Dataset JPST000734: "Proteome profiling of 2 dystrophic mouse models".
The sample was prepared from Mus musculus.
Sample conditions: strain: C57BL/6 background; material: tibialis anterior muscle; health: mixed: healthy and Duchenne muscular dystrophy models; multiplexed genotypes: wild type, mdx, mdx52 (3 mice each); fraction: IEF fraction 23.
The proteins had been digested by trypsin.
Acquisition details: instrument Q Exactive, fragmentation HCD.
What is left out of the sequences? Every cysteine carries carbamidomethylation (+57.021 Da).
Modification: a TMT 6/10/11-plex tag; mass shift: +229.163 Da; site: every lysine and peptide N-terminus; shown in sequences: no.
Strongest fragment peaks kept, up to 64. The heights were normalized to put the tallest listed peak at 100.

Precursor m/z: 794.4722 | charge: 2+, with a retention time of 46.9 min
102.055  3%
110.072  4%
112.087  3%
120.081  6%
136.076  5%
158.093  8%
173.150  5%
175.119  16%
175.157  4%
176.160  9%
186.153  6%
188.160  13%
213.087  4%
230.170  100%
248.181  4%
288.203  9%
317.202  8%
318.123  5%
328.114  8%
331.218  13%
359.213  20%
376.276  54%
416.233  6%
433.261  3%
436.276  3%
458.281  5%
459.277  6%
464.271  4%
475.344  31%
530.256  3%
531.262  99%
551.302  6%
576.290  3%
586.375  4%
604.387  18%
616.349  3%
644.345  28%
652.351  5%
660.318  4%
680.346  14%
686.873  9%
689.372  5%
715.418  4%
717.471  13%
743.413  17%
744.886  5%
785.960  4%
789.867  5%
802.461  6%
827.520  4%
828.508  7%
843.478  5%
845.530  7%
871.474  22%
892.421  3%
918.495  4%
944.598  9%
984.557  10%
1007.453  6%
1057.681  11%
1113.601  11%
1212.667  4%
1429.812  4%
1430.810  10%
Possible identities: {"EGDIVQLEVK": "99%"}
Modified residues: only the fixed ones; Theoretical neutral mass: 1586.9285 Da; Precursor mass error: +0.8 ppm; Explained intensity: 69%; Cleavages seen: 9 of 9; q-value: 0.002; Source protein: Titin (Ttn, A2ASS6); Residues: 2375-2384; Organism: Mus musculus; Neutral mass: 1586.930 Da; Cleavage: one end was not made by the enzyme
Fragment annotation: [(230.170, "whole tag"), (531.262, "b3+"), (376.276, "y1+"), (475.344, "y2+"), (644.345, "b4+"), (871.474, "b6+"), (359.213, "b1+"), (604.387, "y3+"), (743.413, "b5+"), (717.471, "y4+"), (331.218, "a1+"), (1113.601, "b8+"), (1057.681, "y7+"), (984.557, "b7+"), (944.598, "y6+"), (845.530, "y5+"), (828.508, "y5-NH3+"), (416.233, "b2+"), (843.478, "a6+"), (586.375, "y3-H2O+"), (1212.667, "b9+"), (715.418, "a5+"), (827.520, "y5-H2O+"), (785.960, "precursor-NH3++"), (616.349, "a4+"), (102.055, "imm(E)")]